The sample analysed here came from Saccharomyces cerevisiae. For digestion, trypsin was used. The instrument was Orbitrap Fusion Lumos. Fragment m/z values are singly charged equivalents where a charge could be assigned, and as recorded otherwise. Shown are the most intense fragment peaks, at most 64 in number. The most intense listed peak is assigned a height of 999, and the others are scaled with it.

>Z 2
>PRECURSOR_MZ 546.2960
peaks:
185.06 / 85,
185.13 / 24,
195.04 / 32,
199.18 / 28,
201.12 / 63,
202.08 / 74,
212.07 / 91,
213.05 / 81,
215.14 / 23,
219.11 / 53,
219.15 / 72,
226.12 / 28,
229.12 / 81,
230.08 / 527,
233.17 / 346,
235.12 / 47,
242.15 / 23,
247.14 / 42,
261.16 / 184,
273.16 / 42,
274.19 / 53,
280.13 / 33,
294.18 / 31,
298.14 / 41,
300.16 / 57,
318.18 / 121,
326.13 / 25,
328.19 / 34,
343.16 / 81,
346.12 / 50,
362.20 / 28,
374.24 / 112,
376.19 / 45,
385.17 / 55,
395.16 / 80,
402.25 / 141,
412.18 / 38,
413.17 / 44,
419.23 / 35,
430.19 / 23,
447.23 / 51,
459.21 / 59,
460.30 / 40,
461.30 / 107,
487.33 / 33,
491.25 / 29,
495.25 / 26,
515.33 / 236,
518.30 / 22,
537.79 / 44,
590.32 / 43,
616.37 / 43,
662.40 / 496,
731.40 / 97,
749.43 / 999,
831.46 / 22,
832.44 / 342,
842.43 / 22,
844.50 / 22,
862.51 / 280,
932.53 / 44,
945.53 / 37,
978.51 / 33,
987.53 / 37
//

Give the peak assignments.
274.19: y2 | 402.25: y3 | 515.33: y4 | 662.40: y5 | 749.43: y6 | 862.51: y7 | 230.08: b2 | 343.16: b3 | 430.19: b4 | 844.50: y7-H2O | 212.07: b2-H2O | 213.05: b2-NH3 | 326.13: b3-NH3 | 412.18: b4-H2O | 413.17: b4-NH3 | 202.08: a2 | 201.12: internal LS | 233.17: internal FI-CO | 242.15: internal IQ | 261.16: internal FI

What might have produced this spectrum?
DNLSFIQVR [firm]